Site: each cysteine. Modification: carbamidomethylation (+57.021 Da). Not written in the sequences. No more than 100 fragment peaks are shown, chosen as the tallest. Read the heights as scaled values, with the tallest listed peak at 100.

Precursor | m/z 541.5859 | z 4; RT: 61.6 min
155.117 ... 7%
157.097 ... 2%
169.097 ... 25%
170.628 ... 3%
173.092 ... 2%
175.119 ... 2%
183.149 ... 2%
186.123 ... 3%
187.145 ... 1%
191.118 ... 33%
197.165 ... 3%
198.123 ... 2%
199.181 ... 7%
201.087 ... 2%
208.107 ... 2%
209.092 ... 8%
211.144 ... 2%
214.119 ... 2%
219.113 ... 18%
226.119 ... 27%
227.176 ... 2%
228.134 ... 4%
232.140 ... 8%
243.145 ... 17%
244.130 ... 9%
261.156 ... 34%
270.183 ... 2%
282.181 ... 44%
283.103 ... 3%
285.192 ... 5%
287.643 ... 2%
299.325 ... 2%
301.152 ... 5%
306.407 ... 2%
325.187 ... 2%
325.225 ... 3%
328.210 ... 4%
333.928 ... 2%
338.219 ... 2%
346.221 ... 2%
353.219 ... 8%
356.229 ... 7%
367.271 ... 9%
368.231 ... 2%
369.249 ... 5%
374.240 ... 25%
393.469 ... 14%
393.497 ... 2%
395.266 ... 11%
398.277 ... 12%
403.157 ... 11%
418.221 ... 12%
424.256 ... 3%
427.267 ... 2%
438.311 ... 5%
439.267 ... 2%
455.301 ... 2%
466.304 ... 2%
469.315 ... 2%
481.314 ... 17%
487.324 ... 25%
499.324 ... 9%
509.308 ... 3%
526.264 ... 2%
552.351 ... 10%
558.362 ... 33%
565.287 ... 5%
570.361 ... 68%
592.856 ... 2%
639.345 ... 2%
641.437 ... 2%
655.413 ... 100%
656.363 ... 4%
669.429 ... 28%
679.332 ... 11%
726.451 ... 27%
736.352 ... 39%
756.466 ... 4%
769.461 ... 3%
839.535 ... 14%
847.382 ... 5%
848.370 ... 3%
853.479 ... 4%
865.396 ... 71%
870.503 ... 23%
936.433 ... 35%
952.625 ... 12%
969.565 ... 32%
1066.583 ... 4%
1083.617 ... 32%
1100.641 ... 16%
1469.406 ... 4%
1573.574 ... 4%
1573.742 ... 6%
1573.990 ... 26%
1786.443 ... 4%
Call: KGVLTAVSNVNKIIAPALINK
Posterior probability: 0.99
Mods: none
Formula: C98H175N27O27
Calculated monoisotopic mass: 2162.3151 Da
Precursor error: -0.3 ppm
Share of listed intensity explained: 60%
Backbone bonds with an ion: 18 of 20
Neutral mass: 2162.314 Da
Stretches of unproven order: K1-G2, N20-K21
Peak identities: 261.156 y2+ +NK, 374.240 y3+ +I, 487.324 y4+ +L, 558.362 y5+ +A, 655.413 y6+ +P, 328.210 y6++, 726.451 y7+ +A, 839.535 y8+ +I, 952.625 y9+ +I, 186.123 b2+ +KG, 285.192 b3+ +V, 398.277 b4+ +L, 499.324 b5+ +T, 570.361 b6+ +A, 669.429 b7+ +V, 756.466 b8+ +S, 870.503 b9+ +N, 969.565 b10+ +V, 1083.617 b11+ +N, 243.145 y2-H2O+, 244.130 y2-NH3+, 356.229 y3-H2O+, 469.315 y4-H2O+, 169.097 b2-NH3+, 481.314 b5-H2O+, 552.351 b6-H2O+, 853.479 b9-NH3+, 1066.583 b11-NH3+, 641.437 a7+, 157.097 int. GV, 173.092 int. TA, 199.181 int. II-CO, 214.119 int. NV, 227.176 int. II, 228.134 int. IN, 270.183 int. GVL, 282.181 int. IAP, 301.152 int. VSN, 353.219 int. IAPA, 395.266 int. IIAP, 455.301 int. VNKI, 509.308 int. PALIN

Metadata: Species of origin: Schistosoma mansoni. Experimental condition: material: esophageal fragment; time: adult, 45 days after mouse infection. Protein digestion was performed with trypsin.